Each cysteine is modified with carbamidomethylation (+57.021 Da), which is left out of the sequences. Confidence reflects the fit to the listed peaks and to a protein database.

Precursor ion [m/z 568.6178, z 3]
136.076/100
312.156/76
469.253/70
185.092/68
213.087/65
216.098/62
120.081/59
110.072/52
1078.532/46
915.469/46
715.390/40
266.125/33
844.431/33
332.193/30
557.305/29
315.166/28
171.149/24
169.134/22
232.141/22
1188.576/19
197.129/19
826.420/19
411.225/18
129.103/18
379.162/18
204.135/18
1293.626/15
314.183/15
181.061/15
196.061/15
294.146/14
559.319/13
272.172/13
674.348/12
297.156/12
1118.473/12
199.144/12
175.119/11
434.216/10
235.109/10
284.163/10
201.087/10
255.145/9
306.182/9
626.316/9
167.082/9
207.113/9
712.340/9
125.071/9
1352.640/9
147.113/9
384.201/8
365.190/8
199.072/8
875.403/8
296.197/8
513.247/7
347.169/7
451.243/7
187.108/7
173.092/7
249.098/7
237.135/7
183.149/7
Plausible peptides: {"DPVVSQYAEFVHQGK": "99%"}
Calculated mass: 1702.8315 Da; Precursor error: +0.1 ppm; Bonds covered: 11 of 14; Order taken from the database: D1-P2, S5-Q6, F10-V11
Matched peaks: imm. H = 110.072, imm. F = 120.081, y1-H2O = 129.103, imm. Y = 136.076, y1 = 147.113, PV-CO internal = 169.134, VV-CO internal = 171.149, AE-CO internal = 173.092, a2 = 185.092, y2-NH3 = 187.108, PV internal = 197.129, VV internal = 199.144, AE internal = 201.087, y2 = 204.135, YA-CO internal = 207.113, b2 = 213.087, SQ internal = 216.098, YA internal = 235.109, VH internal = 237.135, HQ internal = 266.125, a3 = 284.163, b3-H2O = 294.146, PVV internal = 296.197, b3 = 312.156, y3-H2O = 314.183, y3-NH3 = 315.166, y3 = 332.193, SQY internal = 379.162, FVH internal = 384.201, b4 = 411.225, y4-H2O = 451.243, y4 = 469.253, EFVH internal = 513.247, b6 = 626.316, PVVSQY internal = 674.348, y6 = 715.390, y7-H2O = 826.420, y7 = 844.431, y8 = 915.469, y9 = 1078.532, y10-H2O = 1188.576, y11 = 1293.626

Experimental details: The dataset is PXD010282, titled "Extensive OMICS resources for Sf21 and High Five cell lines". Species listed for the study: Spodoptera frugiperda and Trichoplusia ni. Protease: trypsin. Peaks come from MaxQuant's processed lists, in which most multiply charged fragments are given as 1+.